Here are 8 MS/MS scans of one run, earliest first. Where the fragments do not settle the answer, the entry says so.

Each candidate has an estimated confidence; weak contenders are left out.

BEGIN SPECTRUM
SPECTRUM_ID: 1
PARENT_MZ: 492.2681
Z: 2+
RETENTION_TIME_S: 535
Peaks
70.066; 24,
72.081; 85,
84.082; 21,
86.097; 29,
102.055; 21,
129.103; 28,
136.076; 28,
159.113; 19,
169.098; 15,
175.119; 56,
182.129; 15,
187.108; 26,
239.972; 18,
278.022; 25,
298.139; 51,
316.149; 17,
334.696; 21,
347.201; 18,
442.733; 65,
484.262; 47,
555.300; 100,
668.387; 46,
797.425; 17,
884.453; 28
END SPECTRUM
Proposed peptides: {"VSEIAHTAR": "99%"}
Chemical formula: C41H70N14O14
From protein: Adenosine kinase (adoK, Q0RFH7)
Taxon: Frankia alni
Order not fixed by the main ion series: T7-A8
Fragment assignments:
- 555.300: y5
- 72.081: imm. V
- 442.733: y8^2
- 175.119: y1
- 298.139: b3-H2O
- 484.262: y4
- 668.387: y6
- 86.097: imm. L/I
- 884.453: y8
- 187.108: b2
- 334.696: y6^2
- 102.055: imm. E
- 159.113: a2
- 347.201: y3
- 797.425: y7
- 316.149: b3
- 169.098: b2-H2O

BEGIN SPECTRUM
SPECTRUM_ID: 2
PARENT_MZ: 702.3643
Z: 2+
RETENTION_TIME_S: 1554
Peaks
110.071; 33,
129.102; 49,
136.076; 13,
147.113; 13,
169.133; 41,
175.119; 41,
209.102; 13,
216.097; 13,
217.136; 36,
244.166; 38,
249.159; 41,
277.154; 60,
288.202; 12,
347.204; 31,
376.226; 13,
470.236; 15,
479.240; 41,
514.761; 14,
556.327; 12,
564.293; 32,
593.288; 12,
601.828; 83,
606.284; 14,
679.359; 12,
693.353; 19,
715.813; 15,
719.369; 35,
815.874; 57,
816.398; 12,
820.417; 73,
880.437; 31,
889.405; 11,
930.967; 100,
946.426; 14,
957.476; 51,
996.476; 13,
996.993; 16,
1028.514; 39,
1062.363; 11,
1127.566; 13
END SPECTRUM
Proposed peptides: {"YLVAHTLSGDTAR": "99%"}
Chemical formula: C61H98N18O20
From protein: Pyruvate kinase (pykA, Q0RH54)
Taxon: Frankia alni
Order not fixed by the main ion series: Y1-L2, S8-D10, T11-A12
Fragment assignments:
- 820.417: y8
- 277.154: b2
- 957.476: y9
- 249.159: a2
- 479.240: y9^2
- 175.119: y1
- 1028.514: y10
- 719.369: y7
- 110.071: imm. H
- 564.293: y11^2
- 347.204: y3
- 470.236: y9-H2O^2
- 606.284: y6
- 514.761: y10^2
- 136.076: imm. Y
- 209.102: internal AH
- 376.226: b3

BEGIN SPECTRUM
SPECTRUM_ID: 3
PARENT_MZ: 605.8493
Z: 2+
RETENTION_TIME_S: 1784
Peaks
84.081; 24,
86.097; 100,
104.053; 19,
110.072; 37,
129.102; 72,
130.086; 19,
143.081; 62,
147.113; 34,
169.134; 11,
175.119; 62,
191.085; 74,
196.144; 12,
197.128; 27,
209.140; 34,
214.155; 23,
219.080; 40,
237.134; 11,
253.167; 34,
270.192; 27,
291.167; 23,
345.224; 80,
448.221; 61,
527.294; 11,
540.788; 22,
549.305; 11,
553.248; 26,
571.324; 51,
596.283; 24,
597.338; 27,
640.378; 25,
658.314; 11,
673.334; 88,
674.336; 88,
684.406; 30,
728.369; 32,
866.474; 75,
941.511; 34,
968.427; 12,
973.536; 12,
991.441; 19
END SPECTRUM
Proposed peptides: {"LRQELPEIGR": "99%"}
Chemical formula: C52H91N17O16
From protein: Iron-sulfur cluster assembly accessory protein (FRAAL6802, Q0RAW5)
Taxon: Frankia alni
Order not fixed by the main ion series: Q3-E4, P6-E7, I8-G9
Fragment assignments:
- 86.097: imm. L/I
- 345.224: y3
- 866.474: b7
- 175.119: y1
- 571.324: y5
- 253.167: b2-NH3
- 941.511: y8
- 684.406: y6
- 270.192: b2
- 597.338: parent-NH3^2
- 640.378: b5
- 540.788: y9-NH3^2
- 549.305: y9^2
- 527.294: b4

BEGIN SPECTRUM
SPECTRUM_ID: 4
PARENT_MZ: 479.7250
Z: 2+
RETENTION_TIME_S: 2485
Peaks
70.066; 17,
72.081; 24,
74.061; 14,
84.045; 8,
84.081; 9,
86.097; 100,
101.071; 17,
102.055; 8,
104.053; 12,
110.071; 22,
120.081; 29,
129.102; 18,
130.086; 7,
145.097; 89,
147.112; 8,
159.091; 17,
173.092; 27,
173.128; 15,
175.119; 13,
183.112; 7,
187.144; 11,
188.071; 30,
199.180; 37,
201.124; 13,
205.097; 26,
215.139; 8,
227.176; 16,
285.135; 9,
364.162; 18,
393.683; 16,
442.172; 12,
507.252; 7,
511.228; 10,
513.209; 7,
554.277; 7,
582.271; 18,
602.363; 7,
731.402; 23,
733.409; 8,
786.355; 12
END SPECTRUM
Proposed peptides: {"TAPEHFAW": "75%", "anything else": "25%"}
Fragment assignments:
- 145.097: a2
- 120.081: imm. F
- 173.092: b2
- 205.097: y1
- 110.071: imm. H
- 364.162: internal PEH
- 582.271: internal PEHFA
- 159.091: imm. W
- 70.066: imm. P
- 393.683: y6^2
- 74.061: a1
- 786.355: y6
- 511.228: internal PEHF
- 102.055: imm. E
- 84.045: imm. E-H2O

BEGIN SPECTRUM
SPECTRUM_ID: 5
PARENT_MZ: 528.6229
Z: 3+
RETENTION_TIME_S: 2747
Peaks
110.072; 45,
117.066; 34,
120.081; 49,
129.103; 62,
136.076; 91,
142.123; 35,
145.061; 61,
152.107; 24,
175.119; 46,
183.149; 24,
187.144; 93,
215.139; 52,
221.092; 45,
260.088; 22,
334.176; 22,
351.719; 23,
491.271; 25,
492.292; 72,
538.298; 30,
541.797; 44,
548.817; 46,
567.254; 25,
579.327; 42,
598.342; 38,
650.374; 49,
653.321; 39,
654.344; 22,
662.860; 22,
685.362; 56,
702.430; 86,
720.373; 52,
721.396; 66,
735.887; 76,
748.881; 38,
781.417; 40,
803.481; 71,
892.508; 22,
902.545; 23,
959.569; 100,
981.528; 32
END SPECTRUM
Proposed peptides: {"LTGDTHGVTPIGIFR": "99%"}
Chemical formula: C71H114N20O21
From protein: Oxidoreductase,beta-subunit (FRAAL1050, Q0RRV0)
Taxon: Frankia alni
Order not fixed by the main ion series: G3-T5, P10-I11, G12-F14
Fragment assignments:
- 959.569: y9
- 187.144: a2
- 702.430: y6
- 735.887: y14^2
- 492.292: y4
- 803.481: y7
- 685.362: y13^2
- 215.139: b2
- 120.081: imm. F
- 175.119: y1
- 548.817: y10^2
- 110.072: imm. H
- 902.545: y8
- 351.719: y6^2
Likely co-fragmented peptide: SGDELTSLKDYVTR (3+), giving b2 145.061, b3 260.088, y4 538.298, y5 653.321, y6 781.417

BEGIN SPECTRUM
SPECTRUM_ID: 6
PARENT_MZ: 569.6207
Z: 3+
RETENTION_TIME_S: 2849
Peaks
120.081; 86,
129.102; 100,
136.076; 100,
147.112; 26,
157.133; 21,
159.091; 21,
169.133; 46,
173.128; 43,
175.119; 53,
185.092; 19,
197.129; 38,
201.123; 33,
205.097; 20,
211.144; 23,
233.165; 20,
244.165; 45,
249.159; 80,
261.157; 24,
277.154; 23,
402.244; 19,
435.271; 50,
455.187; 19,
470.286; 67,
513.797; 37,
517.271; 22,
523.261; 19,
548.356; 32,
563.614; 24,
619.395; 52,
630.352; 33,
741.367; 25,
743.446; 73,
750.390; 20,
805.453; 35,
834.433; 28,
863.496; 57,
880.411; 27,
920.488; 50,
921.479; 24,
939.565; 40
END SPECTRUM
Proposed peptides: {"QTNEWKDGEALFLR": "90%"}
Chemical formula: C76H115N21O24
From protein: Single-stranded DNA-binding protein (ssb, Q0RAR5)
Taxon: Frankia alni
Order not fixed by the main ion series: Q1-K6, G8-E9, F12-L13
Fragment assignments:
- 120.081: imm. F
- 175.119: y1
- 619.395: y5
- 435.271: y3
- 920.488: y8
- 805.453: y7
- 548.356: y4
- 563.614: parent-H2O^3
- 159.091: imm. W
- 455.187: b4-H2O

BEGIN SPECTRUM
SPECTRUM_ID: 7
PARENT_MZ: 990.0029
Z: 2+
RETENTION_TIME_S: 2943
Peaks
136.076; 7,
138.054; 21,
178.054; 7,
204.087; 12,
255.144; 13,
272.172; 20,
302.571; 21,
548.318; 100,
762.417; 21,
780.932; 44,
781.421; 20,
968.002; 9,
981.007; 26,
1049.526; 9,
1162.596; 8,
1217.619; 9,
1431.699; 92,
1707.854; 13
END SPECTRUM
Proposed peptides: {"STTEIRELSAEVDYIPR": "90%"}
Chemical formula: C85H139N23O31
From protein: Polyribonucleotide nucleotidyltransferase (pnp, Q0RDT1)
Taxon: Frankia alni
Order not fixed by the main ion series: S1-E4, I5-E7, S9-E11, V12-D13, Y14-I15, P16-R17
Fragment assignments:
- 548.318: y4
- 1431.699: b13
- 780.932: y13^2
- 981.007: parent-H2O^2
- 762.417: y6
- 272.172: y2
- 255.144: y2-NH3
- 1707.854: b15
- 1217.619: b11
- 1049.526: y9
- 1162.596: y10
- 136.076: imm. Y

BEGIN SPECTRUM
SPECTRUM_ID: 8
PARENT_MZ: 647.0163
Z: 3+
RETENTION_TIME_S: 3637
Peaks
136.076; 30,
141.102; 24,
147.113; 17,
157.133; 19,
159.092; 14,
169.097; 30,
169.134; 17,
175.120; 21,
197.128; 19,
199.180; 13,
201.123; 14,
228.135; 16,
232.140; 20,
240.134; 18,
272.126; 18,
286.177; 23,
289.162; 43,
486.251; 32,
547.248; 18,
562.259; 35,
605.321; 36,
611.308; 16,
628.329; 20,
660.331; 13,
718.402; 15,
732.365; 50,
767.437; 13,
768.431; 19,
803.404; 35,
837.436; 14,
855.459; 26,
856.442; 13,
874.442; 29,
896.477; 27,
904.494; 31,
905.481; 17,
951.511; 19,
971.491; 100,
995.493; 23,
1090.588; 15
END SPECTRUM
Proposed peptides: {"QGLTDILNLPAAGLSADNR": "99%"}
Chemical formula: C82H139N25O29
From protein: NAD(P)(+) transhydrogenase (Si-specific) (sthA, Q0RCP8)
Taxon: Frankia alni
Order not fixed by the main ion series: Q1-I6, L7-N8, G13-L14, S15-D17
Fragment assignments:
- 971.491: y10
- 732.365: y7
- 289.162: y2
- 803.404: y8
- 562.259: y5
- 486.251: y10^2
- 169.097: internal PA
- 874.442: y9
- 855.459: b8
- 141.102: internal PA-CO
- 175.120: y1
- 628.329: b6
- 951.511: b9-NH3
- 240.134: internal PAA
- 611.308: b6-NH3
- 228.135: internal LN
- 837.436: b8-H2O
- 201.123: internal LS
- 856.442: y9-H2O

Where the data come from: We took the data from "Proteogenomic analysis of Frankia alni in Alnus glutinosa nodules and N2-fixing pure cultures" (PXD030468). The specimen is from Frankia alni. Proteogenomic comparison of the nitrogen-fixing actinobacterium Frankia alni in symbiosis (Alnus glutinosa root nodules, 21 days after inoculation) with nitrogen-replete pure cultures grown on propionate and ammonium. Proteins were quantified by spectral counting to find those more or less abundant in nodules. Pellets lysed in LDS buffer with bead-beating, short SDS-PAGE, single-band in-gel reduction, iodoacetamide alkylation and trypsin digestion. NanoLC C18 60 min gradient on a Q Exactive HF, Top20 data-dependent acquisition, spectral counting. Digestion enzyme: trypsin. The instrument was Q Exactive HF.